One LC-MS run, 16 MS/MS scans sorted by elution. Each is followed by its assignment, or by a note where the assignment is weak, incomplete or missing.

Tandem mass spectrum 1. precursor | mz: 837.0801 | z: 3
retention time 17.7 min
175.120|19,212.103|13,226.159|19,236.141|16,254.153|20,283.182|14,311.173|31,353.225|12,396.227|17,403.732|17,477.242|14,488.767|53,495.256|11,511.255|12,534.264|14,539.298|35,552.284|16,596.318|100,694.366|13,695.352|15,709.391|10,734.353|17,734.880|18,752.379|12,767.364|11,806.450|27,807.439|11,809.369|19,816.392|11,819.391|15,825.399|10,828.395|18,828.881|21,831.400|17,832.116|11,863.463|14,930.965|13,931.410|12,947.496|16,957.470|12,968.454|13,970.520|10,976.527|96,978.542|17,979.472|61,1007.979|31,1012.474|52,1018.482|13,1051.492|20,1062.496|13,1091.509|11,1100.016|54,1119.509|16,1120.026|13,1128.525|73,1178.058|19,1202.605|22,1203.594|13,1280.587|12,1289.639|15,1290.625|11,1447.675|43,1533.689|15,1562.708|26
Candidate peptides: not identified

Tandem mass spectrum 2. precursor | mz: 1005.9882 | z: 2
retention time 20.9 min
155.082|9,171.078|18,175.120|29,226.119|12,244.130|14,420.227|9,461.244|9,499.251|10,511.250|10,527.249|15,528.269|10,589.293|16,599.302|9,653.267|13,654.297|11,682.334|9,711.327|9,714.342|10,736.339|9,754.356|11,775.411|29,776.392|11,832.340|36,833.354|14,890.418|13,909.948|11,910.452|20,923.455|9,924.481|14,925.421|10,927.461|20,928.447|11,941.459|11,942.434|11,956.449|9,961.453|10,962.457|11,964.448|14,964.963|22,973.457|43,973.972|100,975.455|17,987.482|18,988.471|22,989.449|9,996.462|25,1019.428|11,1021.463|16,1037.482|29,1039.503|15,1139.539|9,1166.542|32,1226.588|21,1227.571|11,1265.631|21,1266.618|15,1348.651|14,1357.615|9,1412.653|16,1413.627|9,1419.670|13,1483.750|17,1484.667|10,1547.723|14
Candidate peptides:
1) KN[Deamidated]GVQAM[Oxidation]VEFDSVQSAQR: good, 90%
Annotation: 175.120 -> y1 | 461.244 -> y4 | 775.411 -> y7 | 890.418 -> y8 | 1037.482 -> y9 | 1166.542 -> y10 | 1265.631 -> y11 | 1412.653 -> y12 | 244.130 -> b2 | 528.269 -> b5 | 1348.651 -> y12-CH4SO | 226.119 -> b2-H2O | 511.250 -> b5-NH3 | 956.449 -> b9-H2O

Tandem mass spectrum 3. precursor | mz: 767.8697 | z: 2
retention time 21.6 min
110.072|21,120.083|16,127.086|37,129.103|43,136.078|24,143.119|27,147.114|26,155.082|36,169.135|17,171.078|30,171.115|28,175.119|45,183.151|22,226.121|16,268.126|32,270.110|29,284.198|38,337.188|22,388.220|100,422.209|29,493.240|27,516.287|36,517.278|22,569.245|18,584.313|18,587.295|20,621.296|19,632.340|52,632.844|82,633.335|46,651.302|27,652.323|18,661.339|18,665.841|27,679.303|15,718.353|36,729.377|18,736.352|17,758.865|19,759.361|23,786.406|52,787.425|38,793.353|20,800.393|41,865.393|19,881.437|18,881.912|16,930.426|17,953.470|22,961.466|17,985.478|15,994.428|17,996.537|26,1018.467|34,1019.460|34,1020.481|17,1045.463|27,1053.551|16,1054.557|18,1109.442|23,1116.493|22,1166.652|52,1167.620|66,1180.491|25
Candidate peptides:
1) GILAADES[Formyl]VGTM[Oxidation]GNR: tentative, 40%
2) GILAADESVGT[Formyl]M[Oxidation]GNR: speculative, 30%
3) other: speculative, 30%
Localization is not certain.
Annotation, assuming the first: 175.119 -> y1 | 865.393 -> y8 | 994.428 -> y9 | 1180.491 -> y11 | 171.115 -> b2 | 284.198 -> b3 | 587.295 -> y6-CH4SO | 930.426 -> y9-CH4SO | 1045.463 -> y10-CH4SO | 1116.493 -> y11-CH4SO | 143.119 -> a2 | 758.865 -> precursor-H2O++ | 759.361 -> precursor-H2O++ 13C

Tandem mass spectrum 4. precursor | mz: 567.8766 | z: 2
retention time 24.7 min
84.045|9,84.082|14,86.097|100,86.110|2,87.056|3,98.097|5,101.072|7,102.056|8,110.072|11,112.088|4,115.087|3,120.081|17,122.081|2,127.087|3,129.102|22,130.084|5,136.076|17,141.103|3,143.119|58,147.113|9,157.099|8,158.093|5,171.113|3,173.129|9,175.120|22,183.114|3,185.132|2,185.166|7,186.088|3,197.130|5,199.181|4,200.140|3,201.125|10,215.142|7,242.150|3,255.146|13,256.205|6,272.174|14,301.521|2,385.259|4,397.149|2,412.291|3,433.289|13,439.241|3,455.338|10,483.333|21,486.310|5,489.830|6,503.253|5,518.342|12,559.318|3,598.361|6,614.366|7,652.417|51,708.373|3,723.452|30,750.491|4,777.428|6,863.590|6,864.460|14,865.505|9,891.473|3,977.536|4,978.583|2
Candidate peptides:
1) VGLK[Methyl]APGIIPR: good, 90%
Annotation: 175.120 -> y1 | 272.174 -> y2 | 385.259 -> y3 | 652.417 -> y6 | 723.452 -> y7 | 433.289 -> y8++ | 489.830 -> y9++ | 518.342 -> y10++ | 157.099 -> b2 | 412.291 -> b4 | 483.333 -> b5 | 750.491 -> b8 | 863.590 -> b9 | 158.093 -> y1-NH3 | 255.146 -> y2-NH3 | 129.102 -> a2 | 455.338 -> a5 | 143.119 -> int GL-CO | 171.113 -> int GL | 256.205 -> int LK[Methyl] | 86.097 -> L/I immonium | 112.088 -> R-NH3 immonium

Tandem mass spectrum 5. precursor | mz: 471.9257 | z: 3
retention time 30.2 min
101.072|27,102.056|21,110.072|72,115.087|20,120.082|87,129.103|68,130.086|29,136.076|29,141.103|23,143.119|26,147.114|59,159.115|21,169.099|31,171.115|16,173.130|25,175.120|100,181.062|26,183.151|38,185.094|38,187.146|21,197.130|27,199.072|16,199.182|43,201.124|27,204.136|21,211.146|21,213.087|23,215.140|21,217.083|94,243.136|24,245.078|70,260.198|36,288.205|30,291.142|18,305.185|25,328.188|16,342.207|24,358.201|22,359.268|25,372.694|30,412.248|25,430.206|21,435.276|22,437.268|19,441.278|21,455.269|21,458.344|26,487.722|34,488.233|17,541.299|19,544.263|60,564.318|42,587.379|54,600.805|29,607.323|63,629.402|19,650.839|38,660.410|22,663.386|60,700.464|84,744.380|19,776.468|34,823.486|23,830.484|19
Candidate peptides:
1) LSDQFH[Carbamidomethyl]DILIR: fair, 75%
2) other: speculative, 25%
Annotation: 175.120 -> y1 | 288.205 -> y2 | 629.402 -> y5 | 823.486 -> y6 | 412.248 -> y6++ | 607.323 -> y9++ | 650.839 -> y10++ | 201.124 -> b2 | 541.299 -> y8-NH3++ | 173.130 -> a2 | 342.207 -> int DIL | 101.072 -> Q immonium | 110.072 -> H immonium | 120.082 -> F immonium

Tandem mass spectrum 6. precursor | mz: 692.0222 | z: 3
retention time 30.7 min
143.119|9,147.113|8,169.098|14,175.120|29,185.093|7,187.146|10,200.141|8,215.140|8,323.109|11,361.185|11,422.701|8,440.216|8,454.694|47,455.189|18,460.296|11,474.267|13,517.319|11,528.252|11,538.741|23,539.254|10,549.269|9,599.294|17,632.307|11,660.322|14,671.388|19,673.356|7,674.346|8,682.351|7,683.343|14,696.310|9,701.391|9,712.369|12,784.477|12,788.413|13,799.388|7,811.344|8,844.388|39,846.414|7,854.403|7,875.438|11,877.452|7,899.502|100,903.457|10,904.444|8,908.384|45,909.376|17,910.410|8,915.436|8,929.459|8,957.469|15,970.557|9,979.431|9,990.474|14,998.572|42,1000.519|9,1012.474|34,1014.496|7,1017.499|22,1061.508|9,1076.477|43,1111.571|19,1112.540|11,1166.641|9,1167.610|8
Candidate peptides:
1) K[Methyl]GFIGPGIDVPAPDM[Oxidation]STGER: good, 90%
Annotation: 175.120 -> y1 | 361.185 -> y3 | 549.269 -> y5 | 696.310 -> y6 | 811.344 -> y7 | 908.384 -> y8 | 454.694 -> y8++ | 979.431 -> y9 | 1076.477 -> y10 | 538.741 -> y10++ | 200.141 -> b2 | 460.296 -> b4 | 517.319 -> b5 | 671.388 -> b7 | 784.477 -> b8 | 899.502 -> b9 | 998.572 -> b10 | 632.307 -> y6-CH4SO | 844.388 -> y8-CH4SO | 1012.474 -> y10-CH4SO | 929.459 -> y18-NH3++ | 957.469 -> y19-H2O++ | 169.098 -> int PA

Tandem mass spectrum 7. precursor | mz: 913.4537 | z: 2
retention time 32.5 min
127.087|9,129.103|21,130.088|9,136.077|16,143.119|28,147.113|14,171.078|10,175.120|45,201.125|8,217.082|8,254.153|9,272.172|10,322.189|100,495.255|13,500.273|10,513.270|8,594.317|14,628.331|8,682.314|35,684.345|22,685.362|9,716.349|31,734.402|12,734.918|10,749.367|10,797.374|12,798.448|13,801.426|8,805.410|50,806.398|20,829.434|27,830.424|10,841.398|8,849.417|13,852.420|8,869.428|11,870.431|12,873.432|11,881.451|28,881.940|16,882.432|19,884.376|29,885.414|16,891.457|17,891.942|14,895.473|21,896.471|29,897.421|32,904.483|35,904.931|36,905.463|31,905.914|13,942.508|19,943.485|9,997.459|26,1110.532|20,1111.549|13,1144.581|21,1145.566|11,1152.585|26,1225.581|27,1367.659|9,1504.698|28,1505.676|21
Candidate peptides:
1) TDLEK[Methyl]DIISDTSGDFR: good, 85%
2) other: speculative, 15%
Annotation: 175.120 -> y1 | 322.189 -> y2 | 682.314 -> y6 | 884.376 -> y8 | 997.459 -> y9 | 1110.532 -> y10 | 1225.581 -> y11 | 1367.659 -> y12 | 684.345 -> y12++ | 805.410 -> y14++ | 217.082 -> b2 | 716.349 -> b6 | 829.434 -> b7 | 942.508 -> b8 | 1144.581 -> b10 | 1504.698 -> b14 | 904.931 -> precursor-NH3++ | 201.125 -> int IS | 500.273 -> int DLEK[Methyl]

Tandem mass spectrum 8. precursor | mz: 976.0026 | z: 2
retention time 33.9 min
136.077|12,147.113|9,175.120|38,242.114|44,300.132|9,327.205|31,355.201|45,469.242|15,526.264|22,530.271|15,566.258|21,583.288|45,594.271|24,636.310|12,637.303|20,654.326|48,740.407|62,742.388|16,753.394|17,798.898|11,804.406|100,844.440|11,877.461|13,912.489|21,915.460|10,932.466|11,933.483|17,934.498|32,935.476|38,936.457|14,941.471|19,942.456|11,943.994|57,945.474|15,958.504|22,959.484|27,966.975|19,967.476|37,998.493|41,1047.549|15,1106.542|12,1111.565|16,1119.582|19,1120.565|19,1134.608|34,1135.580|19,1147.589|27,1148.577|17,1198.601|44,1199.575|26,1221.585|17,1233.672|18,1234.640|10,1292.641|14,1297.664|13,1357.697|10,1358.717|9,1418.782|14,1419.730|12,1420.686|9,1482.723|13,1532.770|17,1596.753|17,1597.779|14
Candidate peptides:
1) [Formyl]-VNINGGAVSLGHPIGM[Oxidation]SGAR: good, 85%
2) other: speculative, 15%
Annotation: 175.120 -> y1 | 594.271 -> y6 | 804.406 -> y8 | 941.471 -> y9 | 998.493 -> y10 | 1111.565 -> y11 | 1198.601 -> y12 | 1297.664 -> y13 | 1482.723 -> y16 | 798.898 -> y17++ | 242.114 -> b2 | 355.201 -> b3 | 469.242 -> b4 | 526.264 -> b5 | 583.288 -> b6 | 654.326 -> b7 | 753.394 -> b8 | 1147.589 -> b12 | 1357.697 -> b14 | 530.271 -> y6-CH4SO | 740.407 -> y8-CH4SO | 1134.608 -> y12-CH4SO | 1233.672 -> y13-CH4SO | 566.258 -> b6-NH3 | 636.310 -> b7-H2O | 637.303 -> b7-NH3 | 327.205 -> a3 | 943.994 -> precursor-CH4SO++ | 966.975 -> precursor-H2O++ | 967.476 -> precursor-NH3++ | 300.132 -> int NGGA

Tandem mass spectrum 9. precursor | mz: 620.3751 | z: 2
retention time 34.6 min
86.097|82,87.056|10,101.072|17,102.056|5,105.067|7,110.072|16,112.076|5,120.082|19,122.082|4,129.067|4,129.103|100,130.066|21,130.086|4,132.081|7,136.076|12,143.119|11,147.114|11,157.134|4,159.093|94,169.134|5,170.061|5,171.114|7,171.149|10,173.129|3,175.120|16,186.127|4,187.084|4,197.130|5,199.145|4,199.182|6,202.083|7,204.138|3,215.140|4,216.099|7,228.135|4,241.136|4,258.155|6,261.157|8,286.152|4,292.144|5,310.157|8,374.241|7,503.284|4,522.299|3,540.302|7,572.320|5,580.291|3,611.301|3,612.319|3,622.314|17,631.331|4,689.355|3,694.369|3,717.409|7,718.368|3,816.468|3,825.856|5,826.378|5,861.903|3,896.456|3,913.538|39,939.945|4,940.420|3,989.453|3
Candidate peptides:
1) GIK[Formyl]PVTLELGGK: fair, 65%
2) [Formyl]-GIKPVTLELGGK: speculative, 10%
3) other: speculative, 25%
Localization is not certain.
Annotation, assuming the first: 147.114 -> y1 | 204.138 -> y2 | 261.157 -> y3 | 374.241 -> y4 | 503.284 -> y5 | 913.538 -> y9 | 171.114 -> b2 | 129.103 -> y1-H2O | 130.086 -> y1-NH3 | 143.119 -> a2 | 228.135 -> int LGG | 540.302 -> int PVTLE | 86.097 -> L/I immonium | 102.056 -> E immonium

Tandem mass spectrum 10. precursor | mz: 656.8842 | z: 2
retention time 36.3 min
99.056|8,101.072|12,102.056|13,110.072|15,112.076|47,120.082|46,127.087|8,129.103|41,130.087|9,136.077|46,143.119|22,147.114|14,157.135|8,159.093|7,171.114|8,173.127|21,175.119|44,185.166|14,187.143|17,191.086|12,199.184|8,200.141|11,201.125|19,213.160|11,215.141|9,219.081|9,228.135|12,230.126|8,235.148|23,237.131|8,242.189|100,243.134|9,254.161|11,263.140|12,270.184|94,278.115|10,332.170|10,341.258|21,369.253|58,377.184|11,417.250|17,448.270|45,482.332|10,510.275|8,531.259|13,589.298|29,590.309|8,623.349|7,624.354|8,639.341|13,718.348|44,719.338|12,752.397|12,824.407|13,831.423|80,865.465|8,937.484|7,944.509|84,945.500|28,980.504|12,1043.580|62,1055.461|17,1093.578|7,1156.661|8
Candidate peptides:
1) K[Formyl]LVIIEGDLER: good, 90%
Annotation: 175.119 -> y1 | 417.250 -> y3 | 589.298 -> y5 | 718.348 -> y6 | 831.423 -> y7 | 944.509 -> y8 | 1043.580 -> y9 | 1156.661 -> y10 | 270.184 -> b2 | 369.253 -> b3 | 482.332 -> b4 | 129.103 -> a1 | 242.189 -> a2 | 341.258 -> a3 | 185.166 -> int LV-CO | 213.160 -> int LV | 215.141 -> int IE-CO | 243.134 -> int IE | 102.056 -> E immonium

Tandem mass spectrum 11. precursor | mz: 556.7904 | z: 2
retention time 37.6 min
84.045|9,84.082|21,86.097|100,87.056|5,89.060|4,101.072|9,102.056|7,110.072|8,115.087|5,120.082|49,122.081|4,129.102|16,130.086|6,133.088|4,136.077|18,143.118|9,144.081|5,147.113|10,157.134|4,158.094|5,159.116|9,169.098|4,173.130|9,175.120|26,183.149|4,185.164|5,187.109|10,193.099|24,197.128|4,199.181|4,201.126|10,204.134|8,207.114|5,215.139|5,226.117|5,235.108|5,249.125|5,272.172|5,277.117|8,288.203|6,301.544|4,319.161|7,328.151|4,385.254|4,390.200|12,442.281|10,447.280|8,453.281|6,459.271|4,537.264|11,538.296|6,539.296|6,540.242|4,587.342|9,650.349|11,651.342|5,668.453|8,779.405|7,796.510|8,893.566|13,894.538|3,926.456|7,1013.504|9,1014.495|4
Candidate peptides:
1) VSFELFAD[Carbamidomethyl]K: fair, 75%
2) other: speculative, 25%
Annotation: 147.113 -> y1 | 319.161 -> y2 | 390.200 -> y3 | 537.264 -> y4 | 650.349 -> y5 | 779.405 -> y6 | 926.456 -> y7 | 1013.504 -> y8 | 187.109 -> b2 | 129.102 -> y1-H2O | 130.086 -> y1-NH3 | 169.098 -> b2-H2O | 84.045 -> E-H2O immonium | 84.082 -> K-NH3 immonium | 86.097 -> L/I immonium | 102.056 -> E immonium | 120.082 -> F immonium

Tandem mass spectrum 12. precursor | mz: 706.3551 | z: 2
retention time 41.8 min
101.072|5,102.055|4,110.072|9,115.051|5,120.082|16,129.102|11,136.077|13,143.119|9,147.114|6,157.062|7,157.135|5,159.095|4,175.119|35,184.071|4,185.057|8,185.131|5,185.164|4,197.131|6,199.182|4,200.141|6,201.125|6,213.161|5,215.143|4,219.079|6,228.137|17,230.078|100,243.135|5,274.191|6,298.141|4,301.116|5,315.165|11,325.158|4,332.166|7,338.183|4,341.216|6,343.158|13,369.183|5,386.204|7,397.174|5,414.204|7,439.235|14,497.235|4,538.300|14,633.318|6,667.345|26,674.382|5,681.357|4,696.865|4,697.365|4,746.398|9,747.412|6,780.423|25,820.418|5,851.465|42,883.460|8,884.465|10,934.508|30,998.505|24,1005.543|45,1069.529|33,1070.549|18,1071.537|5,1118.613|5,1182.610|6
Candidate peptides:
1) NN[Deamidated]IAM[Oxidation]ALEVTYR: fair, 75%
2) N[Deamidated]NIAM[Oxidation]ALEVTYR: speculative, 20%
Localization is not certain.
Annotation, assuming the first: 175.119 -> y1 | 338.183 -> y2 | 439.235 -> y3 | 538.300 -> y4 | 667.345 -> y5 | 780.423 -> y6 | 851.465 -> y7 | 998.505 -> y8 | 1069.529 -> y9 | 1182.610 -> y10 | 230.078 -> b2 | 343.158 -> b3 | 414.204 -> b4 | 934.508 -> y8-CH4SO | 1005.543 -> y9-CH4SO | 397.174 -> b4-NH3 | 497.235 -> b5-CH4SO | 681.357 -> b7-CH4SO | 315.165 -> a3 | 386.204 -> a4 | 201.125 -> int VT | 219.079 -> int AM[Oxidation] | 243.135 -> int LE | 332.166 -> int IAM[Oxidation] | 102.055 -> E immonium | 136.077 -> Y immonium

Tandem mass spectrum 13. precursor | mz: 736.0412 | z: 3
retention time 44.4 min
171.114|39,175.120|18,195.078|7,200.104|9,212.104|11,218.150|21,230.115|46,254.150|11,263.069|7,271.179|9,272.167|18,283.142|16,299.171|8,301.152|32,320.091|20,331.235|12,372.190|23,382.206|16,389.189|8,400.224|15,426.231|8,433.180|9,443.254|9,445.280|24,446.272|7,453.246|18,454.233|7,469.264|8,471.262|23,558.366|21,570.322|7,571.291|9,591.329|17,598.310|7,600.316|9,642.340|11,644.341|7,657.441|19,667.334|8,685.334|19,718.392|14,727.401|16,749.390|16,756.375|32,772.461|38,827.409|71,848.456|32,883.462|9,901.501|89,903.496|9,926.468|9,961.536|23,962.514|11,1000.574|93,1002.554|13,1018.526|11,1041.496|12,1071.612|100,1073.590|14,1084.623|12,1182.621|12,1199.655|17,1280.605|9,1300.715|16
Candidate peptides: none found

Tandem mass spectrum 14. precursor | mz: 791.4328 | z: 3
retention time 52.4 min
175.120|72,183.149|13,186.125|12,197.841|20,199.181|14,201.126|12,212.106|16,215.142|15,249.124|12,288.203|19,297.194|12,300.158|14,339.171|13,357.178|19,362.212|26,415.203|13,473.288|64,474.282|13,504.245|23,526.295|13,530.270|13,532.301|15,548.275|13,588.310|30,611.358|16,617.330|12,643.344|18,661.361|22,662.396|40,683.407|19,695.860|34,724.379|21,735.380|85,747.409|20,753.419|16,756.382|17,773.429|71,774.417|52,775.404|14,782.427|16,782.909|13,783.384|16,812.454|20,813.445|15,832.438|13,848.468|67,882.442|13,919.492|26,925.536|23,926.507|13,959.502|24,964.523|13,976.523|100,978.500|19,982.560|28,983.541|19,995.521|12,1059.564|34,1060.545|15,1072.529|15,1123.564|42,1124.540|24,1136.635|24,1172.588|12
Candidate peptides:
1) TGKPLSVELGPGIM[Oxidation]GAIFDGIQR: firm, 98%
Annotation: 175.120 -> y1 | 473.288 -> y4 | 588.310 -> y5 | 735.380 -> y6 | 848.468 -> y7 | 919.492 -> y8 | 976.523 -> y9 | 1123.564 -> y10 | 695.860 -> y13++ | 724.379 -> y14++ | 683.407 -> b7 | 812.454 -> b8 | 925.536 -> b9 | 982.560 -> b10 | 1136.635 -> b12 | 959.502 -> y9-NH3 | 1059.564 -> y10-CH4SO | 186.125 -> int GK | 201.126 -> int LS | 300.158 -> int ELG | 415.203 -> int PGIM[Oxidation]

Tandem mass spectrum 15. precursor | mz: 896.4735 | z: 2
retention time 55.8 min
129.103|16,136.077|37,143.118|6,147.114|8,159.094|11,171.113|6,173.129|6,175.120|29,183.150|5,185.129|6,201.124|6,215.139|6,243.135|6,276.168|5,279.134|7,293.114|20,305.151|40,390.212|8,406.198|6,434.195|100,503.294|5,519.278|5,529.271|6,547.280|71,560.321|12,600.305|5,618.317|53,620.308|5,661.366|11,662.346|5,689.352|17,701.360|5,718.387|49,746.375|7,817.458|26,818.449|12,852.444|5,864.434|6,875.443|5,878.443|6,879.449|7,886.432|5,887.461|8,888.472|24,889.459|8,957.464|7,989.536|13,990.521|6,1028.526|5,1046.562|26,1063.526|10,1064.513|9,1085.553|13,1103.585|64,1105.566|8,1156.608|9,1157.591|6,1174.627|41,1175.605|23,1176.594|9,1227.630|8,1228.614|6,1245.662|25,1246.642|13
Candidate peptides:
1) [Formyl]-IYELAAGGTAVGTGLNTR: good, 85%
2) other: speculative, 15%
Annotation: 175.120 -> y1 | 276.168 -> y2 | 390.212 -> y3 | 503.294 -> y4 | 560.321 -> y5 | 661.366 -> y6 | 718.387 -> y7 | 817.458 -> y8 | 989.536 -> y10 | 1046.562 -> y11 | 1103.585 -> y12 | 1174.627 -> y13 | 1245.662 -> y14 | 305.151 -> b2 | 434.195 -> b3 | 547.280 -> b4 | 618.317 -> b5 | 689.352 -> b6 | 746.375 -> b7 | 701.360 -> y7-NH3 | 1156.608 -> y13-H2O | 1157.591 -> y13-NH3 | 529.271 -> b4-H2O | 600.305 -> b5-H2O | 886.432 -> b9-H2O | 957.464 -> b10-H2O | 406.198 -> a3 | 887.461 -> precursor-H2O++ | 143.118 -> int AV-CO | 171.113 -> int AV | 185.129 -> int LA | 215.139 -> int EL-CO | 243.135 -> int EL | 293.114 -> int YE | 136.077 -> Y immonium

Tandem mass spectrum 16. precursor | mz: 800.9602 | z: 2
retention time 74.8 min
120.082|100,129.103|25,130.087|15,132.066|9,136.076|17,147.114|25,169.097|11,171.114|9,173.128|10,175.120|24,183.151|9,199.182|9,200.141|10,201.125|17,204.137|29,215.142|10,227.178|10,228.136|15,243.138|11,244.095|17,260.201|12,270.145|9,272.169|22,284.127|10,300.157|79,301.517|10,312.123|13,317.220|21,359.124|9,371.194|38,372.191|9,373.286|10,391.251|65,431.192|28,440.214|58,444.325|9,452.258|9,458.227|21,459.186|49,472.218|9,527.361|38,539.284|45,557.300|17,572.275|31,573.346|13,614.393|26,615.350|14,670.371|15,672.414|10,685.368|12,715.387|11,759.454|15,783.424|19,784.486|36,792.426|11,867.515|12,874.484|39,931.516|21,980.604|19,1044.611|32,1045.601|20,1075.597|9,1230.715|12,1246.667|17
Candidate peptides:
1) [Formyl]-SALASVIM[Oxidation]GLSPILGK: good, 90%
Annotation: 147.114 -> y1 | 204.137 -> y2 | 317.220 -> y3 | 527.361 -> y5 | 614.393 -> y6 | 784.486 -> y8 | 931.516 -> y9 | 1044.611 -> y10 | 1230.715 -> y12 | 300.157 -> b3 | 371.194 -> b4 | 458.227 -> b5 | 557.300 -> b6 | 670.371 -> b7 | 129.103 -> y1-H2O | 130.087 -> y1-NH3 | 440.214 -> b5-H2O | 539.284 -> b6-H2O | 792.426 -> precursor-NH3++

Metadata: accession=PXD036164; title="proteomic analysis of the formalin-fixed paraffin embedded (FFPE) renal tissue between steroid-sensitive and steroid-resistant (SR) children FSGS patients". organism=Homo sapiens. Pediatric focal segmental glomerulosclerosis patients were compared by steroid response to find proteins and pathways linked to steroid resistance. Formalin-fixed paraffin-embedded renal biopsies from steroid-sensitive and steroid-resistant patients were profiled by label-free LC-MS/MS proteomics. Sample conditions: material: kidney biopsy, formalin-fixed paraffin-embedded; clinical group: focal segmental glomerulosclerosis (children). Proteolysis: trypsin. Fragmentation was carried out by HCD, with Q Exactive HF as the instrument.